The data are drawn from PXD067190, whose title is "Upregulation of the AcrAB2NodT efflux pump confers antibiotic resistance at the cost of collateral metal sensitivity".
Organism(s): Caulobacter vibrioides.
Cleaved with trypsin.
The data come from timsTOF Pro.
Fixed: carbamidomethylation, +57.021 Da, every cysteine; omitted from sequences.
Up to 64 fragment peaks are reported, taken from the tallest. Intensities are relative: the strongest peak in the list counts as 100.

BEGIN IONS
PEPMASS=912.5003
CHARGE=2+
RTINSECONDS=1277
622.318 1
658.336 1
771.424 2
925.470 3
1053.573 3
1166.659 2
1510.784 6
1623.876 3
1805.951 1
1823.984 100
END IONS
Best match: SLINTEIKPFTAQAYK, 90%
Modified residues: none; Elemental formula: C84H134N20O25; Precursor mass error: +1.7 ppm; Matched intensity: 98%; Bonds covered: 5 of 15; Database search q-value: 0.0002
Fragment annotation: 658.336 [b6], 771.424 [b7], 925.470 [y8], 1053.573 [y9], 1166.659 [y10], 1510.784 [y13], 1623.876 [y14], 1823.984 [parent]